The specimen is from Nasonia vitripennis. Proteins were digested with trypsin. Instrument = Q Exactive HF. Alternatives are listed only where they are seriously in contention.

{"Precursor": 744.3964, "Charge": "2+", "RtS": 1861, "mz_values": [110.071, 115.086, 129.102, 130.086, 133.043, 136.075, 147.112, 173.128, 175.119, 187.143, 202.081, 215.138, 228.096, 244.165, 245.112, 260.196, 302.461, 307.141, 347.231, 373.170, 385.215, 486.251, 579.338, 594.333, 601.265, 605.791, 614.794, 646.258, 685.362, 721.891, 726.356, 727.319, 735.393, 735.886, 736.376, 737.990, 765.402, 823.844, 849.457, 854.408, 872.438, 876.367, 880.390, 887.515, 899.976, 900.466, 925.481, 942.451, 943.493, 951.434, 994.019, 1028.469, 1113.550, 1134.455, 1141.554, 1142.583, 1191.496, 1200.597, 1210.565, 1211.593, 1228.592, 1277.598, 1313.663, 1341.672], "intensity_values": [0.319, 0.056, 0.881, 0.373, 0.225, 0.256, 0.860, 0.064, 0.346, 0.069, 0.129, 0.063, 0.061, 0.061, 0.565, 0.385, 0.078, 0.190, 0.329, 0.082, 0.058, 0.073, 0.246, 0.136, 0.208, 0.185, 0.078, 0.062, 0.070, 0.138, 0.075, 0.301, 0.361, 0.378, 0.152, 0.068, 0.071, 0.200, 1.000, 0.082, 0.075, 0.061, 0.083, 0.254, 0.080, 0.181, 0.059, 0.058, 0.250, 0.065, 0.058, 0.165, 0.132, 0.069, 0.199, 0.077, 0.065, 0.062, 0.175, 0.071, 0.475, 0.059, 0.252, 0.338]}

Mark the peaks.
129.102: y1-H2O; 147.112: y1; 1228.592: b12; 260.196: y2; 735.886: precursor-NH3++; 130.086: y1-NH3; 735.393: precursor-H2O++; 1341.672: b13; 347.231: y3; 887.515: y9; 579.338: y11++; 601.265: b5; 1141.554: b11; 605.791: b12-H2O++; 1210.565: b12-H2O; 1028.469: b10; 202.081: b2; 854.408: b8; 614.794: b12++; 1200.597: a12

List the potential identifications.
SNENRPGVSSLSIK
Match confidence: confident, 99%

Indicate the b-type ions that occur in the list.
b2, b5, b8, b10, b11, b12 and b13.